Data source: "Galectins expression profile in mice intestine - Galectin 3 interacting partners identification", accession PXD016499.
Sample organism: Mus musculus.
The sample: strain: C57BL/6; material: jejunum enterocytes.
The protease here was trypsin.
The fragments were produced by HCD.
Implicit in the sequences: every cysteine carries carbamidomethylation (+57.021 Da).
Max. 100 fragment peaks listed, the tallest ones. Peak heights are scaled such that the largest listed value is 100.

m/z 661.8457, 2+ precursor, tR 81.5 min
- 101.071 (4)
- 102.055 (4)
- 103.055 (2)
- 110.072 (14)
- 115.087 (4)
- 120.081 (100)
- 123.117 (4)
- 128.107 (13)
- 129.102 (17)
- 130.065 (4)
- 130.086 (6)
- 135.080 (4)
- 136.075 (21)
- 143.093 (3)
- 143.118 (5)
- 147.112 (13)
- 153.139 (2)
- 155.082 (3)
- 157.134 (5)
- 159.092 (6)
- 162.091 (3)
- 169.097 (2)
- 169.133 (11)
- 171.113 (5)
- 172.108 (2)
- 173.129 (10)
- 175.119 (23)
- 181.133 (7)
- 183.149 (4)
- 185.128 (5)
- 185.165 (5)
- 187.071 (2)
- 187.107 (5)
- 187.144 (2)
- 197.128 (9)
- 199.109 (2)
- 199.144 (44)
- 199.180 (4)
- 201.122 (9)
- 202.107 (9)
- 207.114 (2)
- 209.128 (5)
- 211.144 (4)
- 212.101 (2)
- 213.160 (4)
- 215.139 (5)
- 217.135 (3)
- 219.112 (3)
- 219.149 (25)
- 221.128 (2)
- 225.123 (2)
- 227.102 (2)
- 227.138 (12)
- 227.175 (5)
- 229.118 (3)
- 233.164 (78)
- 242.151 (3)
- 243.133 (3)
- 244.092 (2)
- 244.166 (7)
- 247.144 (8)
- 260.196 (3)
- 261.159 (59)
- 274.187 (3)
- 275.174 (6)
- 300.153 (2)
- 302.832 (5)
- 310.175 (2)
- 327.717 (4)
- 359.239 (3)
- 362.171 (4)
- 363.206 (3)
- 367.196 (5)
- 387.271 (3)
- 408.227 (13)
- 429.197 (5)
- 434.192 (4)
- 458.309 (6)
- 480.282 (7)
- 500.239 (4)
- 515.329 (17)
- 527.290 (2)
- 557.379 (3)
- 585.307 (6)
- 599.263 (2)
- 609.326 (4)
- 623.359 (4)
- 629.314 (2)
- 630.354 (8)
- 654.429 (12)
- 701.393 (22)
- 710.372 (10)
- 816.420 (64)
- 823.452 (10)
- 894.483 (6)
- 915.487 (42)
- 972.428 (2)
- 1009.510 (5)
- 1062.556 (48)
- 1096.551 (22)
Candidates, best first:
1. [+42.0106]-ALSDALTELGYK (likely)
Fragment matches:
102.055  immonium E
129.102  y1-18
130.086  y1-17
136.075  immonium Y
147.112  y1
199.144  a2
209.128  b2-18
227.138  b2
310.175  y2
367.196  y3
429.197  b4
480.282  y4
500.239  b5
609.326  y5
710.372  y6
823.452  y7
894.483  y8
1009.510  y9
1096.551  y10